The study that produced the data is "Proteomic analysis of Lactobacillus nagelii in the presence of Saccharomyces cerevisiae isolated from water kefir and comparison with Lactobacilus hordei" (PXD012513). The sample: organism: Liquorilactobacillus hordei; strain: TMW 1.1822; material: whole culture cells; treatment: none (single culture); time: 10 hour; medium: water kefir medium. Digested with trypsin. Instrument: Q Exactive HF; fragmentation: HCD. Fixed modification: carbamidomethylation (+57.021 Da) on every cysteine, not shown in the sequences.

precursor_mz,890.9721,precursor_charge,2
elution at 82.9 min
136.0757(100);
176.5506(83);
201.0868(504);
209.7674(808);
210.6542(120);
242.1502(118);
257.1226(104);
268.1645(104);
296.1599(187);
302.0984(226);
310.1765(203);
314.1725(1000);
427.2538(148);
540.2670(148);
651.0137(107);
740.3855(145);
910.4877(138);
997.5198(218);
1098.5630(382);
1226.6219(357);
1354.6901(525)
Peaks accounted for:
y2 +YK: 310.18
y4 +TE: 540.27
y6 +SL: 740.39
y8 +GL: 910.49
y9 +S: 997.52
y10 +T: 1098.56
y11 +Q: 1226.62
y12 +Q: 1354.69
b2 +EA: 201.09
b3 +L: 314.17
b4 +I: 427.25
b3-H2O: 296.16
int(IQ): 242.15
int(QQ): 257.12
imm(Y): 136.08
Likeliest peptide: EALIQQTSGLSLTEYK, probability 0.99
PTMs: none | Chemical formula: C78H129N19O28 | Theoretical neutral mass: 1779.9254 Da | Precursor error: +2.4 ppm | Bond coverage: 10 of 15 | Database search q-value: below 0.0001 | Protein: PTS mannose family transporter subunit IID (BSQ49_11155, A0A3S6QRF2) | Position in protein: 235-250 | Protein's organism: Liquorilactobacillus hordei | Precursor neutral mass: 1779.930 Da